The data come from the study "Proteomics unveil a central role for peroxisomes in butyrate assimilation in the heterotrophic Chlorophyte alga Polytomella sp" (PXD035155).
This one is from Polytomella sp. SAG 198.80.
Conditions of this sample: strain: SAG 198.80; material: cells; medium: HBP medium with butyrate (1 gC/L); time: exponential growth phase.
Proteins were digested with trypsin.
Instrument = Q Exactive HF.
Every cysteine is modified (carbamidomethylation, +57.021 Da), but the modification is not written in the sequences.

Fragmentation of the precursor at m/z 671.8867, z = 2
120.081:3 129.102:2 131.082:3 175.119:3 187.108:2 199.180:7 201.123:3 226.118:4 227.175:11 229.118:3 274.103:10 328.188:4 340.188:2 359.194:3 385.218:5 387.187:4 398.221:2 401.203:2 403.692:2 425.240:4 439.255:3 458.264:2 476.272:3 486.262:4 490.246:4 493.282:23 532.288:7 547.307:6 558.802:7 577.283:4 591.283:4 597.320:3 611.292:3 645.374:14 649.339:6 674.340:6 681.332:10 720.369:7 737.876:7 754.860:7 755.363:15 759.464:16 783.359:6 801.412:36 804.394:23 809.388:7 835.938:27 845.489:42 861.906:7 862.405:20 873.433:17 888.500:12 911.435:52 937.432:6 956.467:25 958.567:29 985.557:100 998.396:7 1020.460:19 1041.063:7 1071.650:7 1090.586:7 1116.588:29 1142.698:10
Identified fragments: 476.272 y4; 547.307 y5 +A; 759.464 y7 +LV; 888.500 y8 +E; 985.557 y9 +P; 493.282 y9(2+); 1116.588 y10 +M; 558.802 y10(2+); 227.175 b2 +LL; 129.102 y1-H2O; 458.264 y4-H2O; 199.180 a2; 340.188 int(PEL); 401.203 int(ASIE); 439.255 int(PELV); 597.320 int(PELVAS)
Likeliest peptide: LLMPELVASIEK (confidence 99%)
Modifications: none
Precursor mass error: +0.8 ppm
Explained intensity: 31%
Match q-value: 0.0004
Protein: Malate dehydrogenase (PPAR00522_LOCUS17819, A0A6U0Y689)
Residues: 316-327
Neutral mass: 1341.759 Da